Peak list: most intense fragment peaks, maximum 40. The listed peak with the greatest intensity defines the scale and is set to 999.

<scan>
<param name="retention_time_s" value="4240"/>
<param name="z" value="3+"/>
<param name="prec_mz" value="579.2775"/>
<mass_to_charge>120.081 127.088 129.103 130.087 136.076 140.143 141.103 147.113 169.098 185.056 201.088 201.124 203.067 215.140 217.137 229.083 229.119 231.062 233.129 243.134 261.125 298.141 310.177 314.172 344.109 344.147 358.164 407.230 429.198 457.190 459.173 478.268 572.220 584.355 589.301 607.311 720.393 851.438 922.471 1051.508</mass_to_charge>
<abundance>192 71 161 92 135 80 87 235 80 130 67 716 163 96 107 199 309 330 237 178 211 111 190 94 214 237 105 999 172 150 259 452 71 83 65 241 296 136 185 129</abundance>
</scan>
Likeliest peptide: [Acetyl]-ADDIDIEAMLEAPYK (confidence 99%)
PTMs: acetylation on the N-terminus | Molecular formula: C76H118N16O28S | Calculated mass: 1734.8022 Da | Precursor mass error: +4.9 ppm | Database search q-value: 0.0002 | Species: Homo sapiens | Measured neutral mass: 1734.811 Da | Residues whose order the peaks leave open: A1-D2
Peaks accounted for:
y1-H2O: 129.103
y1-NH3: 130.087
Y immonium: 136.076
AP-CO internal: 141.103
y1: 147.113
AP internal: 169.098
a2: 201.088
DI-CO internal: 201.124
DD-CO internal: 203.067
IE-CO internal: 215.140
b2: 229.083
DI internal: 229.119
DD internal: 231.062
PY-CO internal: 233.129
IE internal: 243.134
PY internal: 261.125
EAP internal: 298.141
y2: 310.177
IEA internal: 314.172
b3: 344.109
DDI internal: 344.147
DIE internal: 358.164
y3: 407.230
a4: 429.198
b4: 457.190
DDID internal: 459.173
y4: 478.268
b5: 572.220
y5-H2O: 589.301
y5: 607.311
y6: 720.393
y7: 851.438
y8: 922.471
y9: 1051.508

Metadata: The biological source of the sample is Homo sapiens. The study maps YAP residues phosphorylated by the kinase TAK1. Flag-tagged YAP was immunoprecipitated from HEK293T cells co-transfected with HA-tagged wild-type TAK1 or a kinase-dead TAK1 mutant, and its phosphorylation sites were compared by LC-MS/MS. Experimental condition: strain: HEK293T; material: cells; genotype: Flag-YAP with HA-TAK1 overexpression; extract: anti-Flag immunoprecipitate (YAP). Enzymatic digestion was performed using trypsin. The mass spectrometer used was LTQ Orbitrap Elite, with HCD as the fragmentation method.